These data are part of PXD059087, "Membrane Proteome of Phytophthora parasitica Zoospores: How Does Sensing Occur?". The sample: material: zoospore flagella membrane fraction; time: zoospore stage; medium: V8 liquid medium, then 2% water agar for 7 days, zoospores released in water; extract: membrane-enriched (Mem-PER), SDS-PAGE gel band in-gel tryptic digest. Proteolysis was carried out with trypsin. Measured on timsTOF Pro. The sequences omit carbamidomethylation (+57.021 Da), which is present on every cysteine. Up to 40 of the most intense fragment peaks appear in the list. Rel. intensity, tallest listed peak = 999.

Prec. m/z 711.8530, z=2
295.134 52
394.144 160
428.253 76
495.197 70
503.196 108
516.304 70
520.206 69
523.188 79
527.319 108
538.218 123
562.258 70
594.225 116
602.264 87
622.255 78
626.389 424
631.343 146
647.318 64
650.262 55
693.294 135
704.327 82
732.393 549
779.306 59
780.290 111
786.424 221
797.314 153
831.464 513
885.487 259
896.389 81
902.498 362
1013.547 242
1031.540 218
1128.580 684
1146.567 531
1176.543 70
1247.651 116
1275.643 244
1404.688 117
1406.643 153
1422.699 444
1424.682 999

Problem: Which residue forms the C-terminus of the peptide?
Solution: Glutamate, symbol E.

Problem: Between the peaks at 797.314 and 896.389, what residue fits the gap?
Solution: Spacing 99.075 -> valine (V), residue mass 99.068.

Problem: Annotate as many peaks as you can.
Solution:
| m/z | ion |
|---|---|
| 295.134 | y2 +FE |
| 538.218 | y4 +QD |
| 797.314 | y6 +CV |
| 896.389 | y7 +V |
| 428.253 | b4 |
| 527.319 | b5 +V |
| 626.389 | b6 +V |
| 786.424 | b7 +C |
| 885.487 | b8 +V |
| 1013.547 | b9 +Q |
| 1128.580 | b10 +D |
| 1275.643 | b11 +F |
| 520.206 | y4-H2O |
| 779.306 | y6-H2O |
| 780.290 | y6-NH3 |
| 1247.651 | a11 |
| 1422.699 | precursor |
| 503.196 | int CVQD |

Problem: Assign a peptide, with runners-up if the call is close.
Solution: LKGEVVCVQDFE
Estimated probability: 0.99

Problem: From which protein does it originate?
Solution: G-protein alpha subunit 1 (AM587_10017707, A0A0W8AZ82), residues 96 to 107 (not unique: other genes encoding it, 3).